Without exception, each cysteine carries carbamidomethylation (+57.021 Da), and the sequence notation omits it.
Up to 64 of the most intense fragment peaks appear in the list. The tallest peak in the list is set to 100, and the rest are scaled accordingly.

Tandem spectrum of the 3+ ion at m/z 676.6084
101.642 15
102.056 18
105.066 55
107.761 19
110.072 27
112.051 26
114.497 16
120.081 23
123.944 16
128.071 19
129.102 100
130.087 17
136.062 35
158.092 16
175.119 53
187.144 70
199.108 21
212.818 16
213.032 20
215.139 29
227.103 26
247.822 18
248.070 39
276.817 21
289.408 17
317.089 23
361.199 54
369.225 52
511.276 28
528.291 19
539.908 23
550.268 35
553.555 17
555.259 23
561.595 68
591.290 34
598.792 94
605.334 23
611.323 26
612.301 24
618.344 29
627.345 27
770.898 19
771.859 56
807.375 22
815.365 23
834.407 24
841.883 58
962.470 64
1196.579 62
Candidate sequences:
  SCS[+79.9663]ASCVPHGAKDTEWR (98%)
Formula: C79H123N26O31PS2 | Precursor error: +0.3 ppm | Explained intensity: 41%
Identified fragments: y1+ at 175.119, y2+ at 361.199, y4+ at 591.290, y6+ at 834.407, y8+ at 962.470, y9++ at 550.268, y10+ at 1196.579, y10++ at 598.792, y13++ at 771.859, y14++ at 807.375, b2+ at 248.070, y1-NH3+ at 158.092, y15-H3PO4++ at 841.883, b3-H3PO4+ at 317.089, immonium E at 102.056, immonium H at 110.072

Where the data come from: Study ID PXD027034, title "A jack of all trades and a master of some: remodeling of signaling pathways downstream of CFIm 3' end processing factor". This sample is of Homo sapiens origin. Experimental condition: material: cultured cells (cell line). Source instrument: Q Exactive HF.